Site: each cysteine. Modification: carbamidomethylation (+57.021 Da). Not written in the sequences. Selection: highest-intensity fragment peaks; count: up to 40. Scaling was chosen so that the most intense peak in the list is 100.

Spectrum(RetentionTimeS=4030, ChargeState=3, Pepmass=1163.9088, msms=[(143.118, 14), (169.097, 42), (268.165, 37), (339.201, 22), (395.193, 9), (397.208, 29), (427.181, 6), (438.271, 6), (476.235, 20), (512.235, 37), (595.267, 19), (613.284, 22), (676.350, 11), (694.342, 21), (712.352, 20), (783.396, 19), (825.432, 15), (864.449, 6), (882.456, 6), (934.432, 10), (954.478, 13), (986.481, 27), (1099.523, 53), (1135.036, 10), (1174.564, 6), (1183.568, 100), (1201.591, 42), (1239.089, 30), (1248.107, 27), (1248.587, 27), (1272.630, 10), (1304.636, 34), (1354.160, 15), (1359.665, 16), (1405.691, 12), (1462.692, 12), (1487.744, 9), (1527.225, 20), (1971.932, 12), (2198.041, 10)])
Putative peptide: AVPAVEDTVIEPAPEPEEEKSAPAVEETVAEEK
Probability correct: 95%
Chemical formula: C151H241N35O59
Calculated monoisotopic mass: 3488.6934 Da
Precursor error: +3.2 ppm
Bonds covered: 16 of 32
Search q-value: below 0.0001
Organism: Solanum lycopersicum
Precursor neutral mass: 3488.705 Da
Residues the ladder does not order: A1-P3, E6-T8, I10-E11, P14-E15, P16-E19, P23-V25, T28-V29, A30-K33
Ion assignments: 1183.568: y22 2+; 1099.523: y20 2+; 1201.591: y11; 169.097: int PA; 268.165: b3; 512.235: int PAVED; 1304.636: y24 2+; 1239.089: y23-H2O 2+; 397.208: int PAVE; 986.481: y18 2+; 613.284: int PEEEK; 339.201: b4; 476.235: y4; 783.396: b8; 1359.665: y13; 1354.160: y25 2+; 143.118: a2; 1971.932: y18; 676.350: y6; 1272.630: y12; 1135.036: y21 2+; 934.432: y8; 2198.041: y20; 395.193: int EPAP; 1487.744: y14; 864.449: b9-H2O; 438.271: b5; 1174.564: y22-H2O 2+; 882.456: b9

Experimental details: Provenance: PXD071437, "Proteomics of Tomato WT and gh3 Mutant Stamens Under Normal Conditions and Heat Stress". The sample comes from Solanum lycopersicum. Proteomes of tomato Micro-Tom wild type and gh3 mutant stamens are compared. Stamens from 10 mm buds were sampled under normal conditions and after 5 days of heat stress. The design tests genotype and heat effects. Sample details: strain: Micro-Tom; material: stamens from 10 mm floral buds. Enzymatic digestion was performed using trypsin. The mass spectrometer was Q Exactive.